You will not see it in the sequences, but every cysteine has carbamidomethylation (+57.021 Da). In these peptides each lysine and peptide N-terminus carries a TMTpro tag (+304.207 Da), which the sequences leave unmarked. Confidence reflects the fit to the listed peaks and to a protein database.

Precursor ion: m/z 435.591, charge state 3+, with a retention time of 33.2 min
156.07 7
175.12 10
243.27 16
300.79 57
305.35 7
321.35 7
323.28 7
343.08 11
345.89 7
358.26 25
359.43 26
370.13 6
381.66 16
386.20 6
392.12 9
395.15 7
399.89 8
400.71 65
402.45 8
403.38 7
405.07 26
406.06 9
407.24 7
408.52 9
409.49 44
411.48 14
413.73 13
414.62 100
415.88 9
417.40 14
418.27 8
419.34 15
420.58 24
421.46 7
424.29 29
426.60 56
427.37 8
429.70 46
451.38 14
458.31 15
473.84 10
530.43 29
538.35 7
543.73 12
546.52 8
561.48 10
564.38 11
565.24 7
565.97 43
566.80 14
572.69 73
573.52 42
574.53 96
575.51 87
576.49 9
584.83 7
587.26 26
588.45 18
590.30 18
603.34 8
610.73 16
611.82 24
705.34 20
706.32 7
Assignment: RQEEVLAR [0.95]
Modified residues: only the fixed ones
Monoisotopic mass: 1303.7533 Da
Share of listed intensity explained: 16%
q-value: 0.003
Taxon: Homo sapiens
Observed mass: 1303.751 Da
Peaks accounted for: 429.70 = prec-H2O+++ | 565.97 = b7++ | 530.43 = b6++ | 424.29 = b4++ | 587.26 = y5+ | 458.31 = y4+ | 175.12 = y1+ | 473.84 = b5++ | 561.48 = a2+

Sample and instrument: Species of origin: Homo sapiens. The proteins underwent trypsin digestion. Spectra were acquired by CID fragmentation; the instrument was Q Exactive HF. Expect fragment mass errors of up to 0.5 m/z.